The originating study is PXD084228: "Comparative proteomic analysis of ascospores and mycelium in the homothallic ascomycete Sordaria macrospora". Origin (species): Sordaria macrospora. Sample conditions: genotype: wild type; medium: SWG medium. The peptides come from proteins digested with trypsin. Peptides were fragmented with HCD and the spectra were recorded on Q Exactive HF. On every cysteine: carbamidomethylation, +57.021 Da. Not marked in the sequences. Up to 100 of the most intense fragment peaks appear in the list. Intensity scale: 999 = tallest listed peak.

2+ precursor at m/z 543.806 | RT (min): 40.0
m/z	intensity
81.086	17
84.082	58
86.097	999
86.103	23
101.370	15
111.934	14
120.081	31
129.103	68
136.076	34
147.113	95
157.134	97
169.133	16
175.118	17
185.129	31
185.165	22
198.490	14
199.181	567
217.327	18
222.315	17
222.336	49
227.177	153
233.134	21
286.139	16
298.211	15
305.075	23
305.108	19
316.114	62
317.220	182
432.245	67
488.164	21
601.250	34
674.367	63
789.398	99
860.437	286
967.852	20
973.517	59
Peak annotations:
147.113 y1
317.220 y3
432.245 y4
674.367 y6
789.398 y7
860.437 y8
973.517 y9
227.177 b2
298.211 b3
129.103 y1-H2O
199.181 a2
157.134 int LA-CO
185.129 int LA
286.139 int IDG
316.114 int ADE
84.082 imm K-NH3
86.097 imm L/I
First choice: LLADEIDGIK (0.99)
Modifications: none
Molecular formula: C48H83N11O17
Calculated monoisotopic mass: 1085.5968 Da
Intensity explained: 87%
Bond coverage: 7 of 9
Protein: Rieske domain-containing protein (SMACR_07575, A0A8S8ZZE5)
Position in protein: 495-504
Observed mass: 1085.597 Da